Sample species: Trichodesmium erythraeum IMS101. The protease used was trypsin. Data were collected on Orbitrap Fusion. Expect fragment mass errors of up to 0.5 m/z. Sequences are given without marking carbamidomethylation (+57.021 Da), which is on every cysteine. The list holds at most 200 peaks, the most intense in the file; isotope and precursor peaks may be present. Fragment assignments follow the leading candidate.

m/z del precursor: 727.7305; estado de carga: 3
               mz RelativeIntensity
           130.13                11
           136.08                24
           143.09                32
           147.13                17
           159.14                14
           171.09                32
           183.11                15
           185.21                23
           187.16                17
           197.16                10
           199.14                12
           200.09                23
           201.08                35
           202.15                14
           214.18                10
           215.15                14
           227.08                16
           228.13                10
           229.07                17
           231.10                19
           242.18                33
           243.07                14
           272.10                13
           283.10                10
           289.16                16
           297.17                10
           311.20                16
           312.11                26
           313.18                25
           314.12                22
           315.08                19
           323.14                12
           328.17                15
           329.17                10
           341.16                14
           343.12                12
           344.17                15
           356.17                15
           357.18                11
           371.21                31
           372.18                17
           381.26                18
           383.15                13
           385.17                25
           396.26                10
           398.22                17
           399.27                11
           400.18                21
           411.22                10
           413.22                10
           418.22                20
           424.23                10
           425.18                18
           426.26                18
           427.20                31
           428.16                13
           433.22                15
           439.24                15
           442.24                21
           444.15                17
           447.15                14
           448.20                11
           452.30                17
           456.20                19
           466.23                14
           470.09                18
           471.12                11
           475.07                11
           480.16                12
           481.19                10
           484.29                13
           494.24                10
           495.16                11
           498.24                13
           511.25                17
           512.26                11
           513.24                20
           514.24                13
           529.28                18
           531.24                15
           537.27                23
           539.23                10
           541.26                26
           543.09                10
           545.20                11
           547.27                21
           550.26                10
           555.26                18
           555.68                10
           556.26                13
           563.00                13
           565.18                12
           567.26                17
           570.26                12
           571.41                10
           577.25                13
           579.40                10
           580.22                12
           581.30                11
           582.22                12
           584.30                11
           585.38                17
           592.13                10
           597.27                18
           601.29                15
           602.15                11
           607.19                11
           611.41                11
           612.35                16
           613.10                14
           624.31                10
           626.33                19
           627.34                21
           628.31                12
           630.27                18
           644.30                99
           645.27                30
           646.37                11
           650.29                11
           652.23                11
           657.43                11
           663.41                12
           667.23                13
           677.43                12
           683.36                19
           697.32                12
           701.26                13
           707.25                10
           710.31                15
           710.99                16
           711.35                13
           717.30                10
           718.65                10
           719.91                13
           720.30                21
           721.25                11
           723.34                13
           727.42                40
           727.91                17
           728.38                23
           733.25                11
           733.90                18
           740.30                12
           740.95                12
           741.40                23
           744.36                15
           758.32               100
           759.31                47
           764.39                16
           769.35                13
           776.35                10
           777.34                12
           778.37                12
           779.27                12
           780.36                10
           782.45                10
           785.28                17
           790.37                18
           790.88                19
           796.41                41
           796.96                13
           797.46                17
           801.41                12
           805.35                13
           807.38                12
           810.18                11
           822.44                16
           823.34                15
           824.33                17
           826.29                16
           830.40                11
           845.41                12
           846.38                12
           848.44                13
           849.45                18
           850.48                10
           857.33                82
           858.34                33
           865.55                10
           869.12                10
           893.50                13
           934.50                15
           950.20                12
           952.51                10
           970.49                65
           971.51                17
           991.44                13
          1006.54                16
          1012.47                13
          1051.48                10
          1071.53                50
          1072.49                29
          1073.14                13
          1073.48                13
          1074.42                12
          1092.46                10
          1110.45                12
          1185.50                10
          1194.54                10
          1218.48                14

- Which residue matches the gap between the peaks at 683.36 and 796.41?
  The gap comes to 113.05. The residue that fits is leucine or isoleucine (L/I), residue mass 113.08.

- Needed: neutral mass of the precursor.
  Evaluating 3 × (m/z − 1.00728) gives 2180.170 Da.

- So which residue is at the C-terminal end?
  K, lysine.

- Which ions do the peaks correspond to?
  147.13 → y1
289.16 → y3
418.22 → y4
547.27 → y5
644.30 → y6
758.32 → y7
857.33 → y8
970.49 → y9
1071.53 → y10
849.45 → y16^2
171.09 → b2
242.18 → b3
371.21 → b4
484.29 → b5
555.26 → b6
683.36 → b7
796.41 → b8
201.08 → y2-NH3
466.23 → b5-H2O
143.09 → a2
214.18 → a3
645.27 → y6 M+1
759.31 → y7 M+1
858.34 → y8 M+1
971.51 → y9 M+1
1072.49 → y10 M+1

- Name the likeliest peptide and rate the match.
  #1 AVAEIAQLSNLTLVNPEEAAK (very high)